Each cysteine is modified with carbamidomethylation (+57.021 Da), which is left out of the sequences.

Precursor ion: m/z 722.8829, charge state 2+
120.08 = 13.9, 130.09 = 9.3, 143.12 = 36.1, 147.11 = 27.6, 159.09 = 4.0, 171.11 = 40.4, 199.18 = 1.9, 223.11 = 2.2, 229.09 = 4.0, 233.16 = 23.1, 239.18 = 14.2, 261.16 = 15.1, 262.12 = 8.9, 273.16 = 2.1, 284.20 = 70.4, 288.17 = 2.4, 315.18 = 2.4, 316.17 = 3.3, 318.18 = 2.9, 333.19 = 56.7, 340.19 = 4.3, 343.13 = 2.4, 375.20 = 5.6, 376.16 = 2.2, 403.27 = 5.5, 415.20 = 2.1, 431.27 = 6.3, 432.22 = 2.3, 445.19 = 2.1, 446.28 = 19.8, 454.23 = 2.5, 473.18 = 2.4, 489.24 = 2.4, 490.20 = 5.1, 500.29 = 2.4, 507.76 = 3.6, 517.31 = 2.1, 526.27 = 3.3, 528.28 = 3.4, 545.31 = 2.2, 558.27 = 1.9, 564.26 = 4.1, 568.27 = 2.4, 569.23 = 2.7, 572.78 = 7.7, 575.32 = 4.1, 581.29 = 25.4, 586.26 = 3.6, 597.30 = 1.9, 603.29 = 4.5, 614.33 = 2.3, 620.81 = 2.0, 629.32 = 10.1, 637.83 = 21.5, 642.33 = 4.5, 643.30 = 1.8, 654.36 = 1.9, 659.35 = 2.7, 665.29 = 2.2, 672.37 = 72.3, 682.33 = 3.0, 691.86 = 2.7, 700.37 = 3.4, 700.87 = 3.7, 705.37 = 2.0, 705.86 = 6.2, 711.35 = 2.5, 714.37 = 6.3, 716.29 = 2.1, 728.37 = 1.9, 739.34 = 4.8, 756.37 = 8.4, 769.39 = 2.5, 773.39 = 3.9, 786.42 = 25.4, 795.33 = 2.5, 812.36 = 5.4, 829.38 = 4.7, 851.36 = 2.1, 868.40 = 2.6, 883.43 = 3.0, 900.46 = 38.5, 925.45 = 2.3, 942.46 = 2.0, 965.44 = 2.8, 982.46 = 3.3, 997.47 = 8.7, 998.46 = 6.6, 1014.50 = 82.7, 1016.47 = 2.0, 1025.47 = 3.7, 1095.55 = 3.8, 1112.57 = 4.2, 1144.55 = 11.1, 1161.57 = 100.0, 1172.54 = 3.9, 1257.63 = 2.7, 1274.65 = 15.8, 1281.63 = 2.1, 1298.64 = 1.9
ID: GIIFNNNPELWK, confident, 99%
Chemical formula: C68H101N17O18
Calculated monoisotopic mass: 1443.7510 Da
Error: +0.1 ppm
Share of listed intensity explained: 86%
Bond coverage: 10 of 11
What each peak is:
147.11  y1
333.19  y2
446.28  y3
575.32  y4
672.37  y5
786.42  y6
900.46  y7
1014.50  y8
507.76  y8²⁺
1161.57  y9
581.29  y9²⁺
1274.65  y10
637.83  y10²⁺
171.11  b2
284.20  b3
431.27  b4
545.31  b5
659.35  b6
773.39  b7
1112.57  b10
1298.64  b11
130.09  y1-NH3
315.18  y2-H2O
316.17  y2-NH3
654.36  y5-H2O
769.39  y6-NH3
883.43  y7-NH3
997.47  y8-NH3
1144.55  y9-NH3
572.78  y9-NH3²⁺
1257.63  y10-NH3
629.32  y10-NH3²⁺
528.28  b5-NH3
642.33  b6-NH3
756.37  b7-NH3
982.46  b9-NH3
1095.55  b10-NH3
1281.63  b11-NH3
143.12  a2
403.27  a4
517.31  a5
714.37  parent-NH3²⁺
229.09  int. NN
233.16  int. IF-CO
261.16  int. IF
262.12  int. FN
340.19  int. PEL
343.13  int. NNN
375.20  int. IFN
376.16  int. FNN
454.23  int. NPEL
489.24  int. IFNN
490.20  int. FNNN
526.27  int. PELW
120.08  F immonium
159.09  W immonium

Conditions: The sample: run type: standard. Precursors were fragmented using HCD. The peptides are synthetic standards.